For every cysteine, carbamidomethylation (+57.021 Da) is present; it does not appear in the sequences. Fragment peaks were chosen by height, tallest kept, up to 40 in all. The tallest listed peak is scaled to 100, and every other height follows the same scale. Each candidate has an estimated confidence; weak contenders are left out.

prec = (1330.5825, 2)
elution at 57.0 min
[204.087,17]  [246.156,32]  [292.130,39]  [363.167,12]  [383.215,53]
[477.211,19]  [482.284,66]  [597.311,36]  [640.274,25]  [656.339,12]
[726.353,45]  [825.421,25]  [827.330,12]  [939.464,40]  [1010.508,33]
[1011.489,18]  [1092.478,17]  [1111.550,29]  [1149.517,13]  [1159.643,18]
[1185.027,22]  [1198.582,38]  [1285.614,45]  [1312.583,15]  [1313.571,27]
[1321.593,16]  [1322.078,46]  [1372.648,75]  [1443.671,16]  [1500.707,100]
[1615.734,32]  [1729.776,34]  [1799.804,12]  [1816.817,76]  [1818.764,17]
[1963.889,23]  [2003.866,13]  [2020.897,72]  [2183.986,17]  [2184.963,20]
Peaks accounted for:
y2	246.156
y3	383.215
y4	482.284
y5	597.311
y6	726.353
y7	825.421
y8	939.464
y9	1010.508
y10	1111.550
y11	1198.582
y12	1285.614
y13	1372.648
y15	1500.707
y16	1615.734
y17	1729.776
y18	1816.817
y19	1963.889
y20	2020.897
y21++	1092.478
y23++	1185.027
b2	292.130
b3	363.167
b4	477.211
b5	640.274
y20-NH3	2003.866
b7-NH3	827.330
parent-NH3++	1322.078
Top hit: YQANYGFSNDGASSSTANVEDVHAR (confidence 0.99)
Precursor mass error: -1.1 ppm; Intensity explained: 83%; Bond coverage: 21 of 24; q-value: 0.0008; Protein match: 17S U2 SnRNP complex component HTATSF1 (HTATSF1, O43719); Position in protein: 71-95; Protein's organism: Homo sapiens; Observed mass: 2659.150 Da; Order not fixed by the main ion series: Y1-Q2, G11-A12, A24-R25

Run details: Species: Homo sapiens. Conditions of this sample: material: cells; extract: anti-Flag immunoprecipitation. The enzyme used for digestion was trypsin. Data were collected with HCD fragmentation on Q Exactive HF.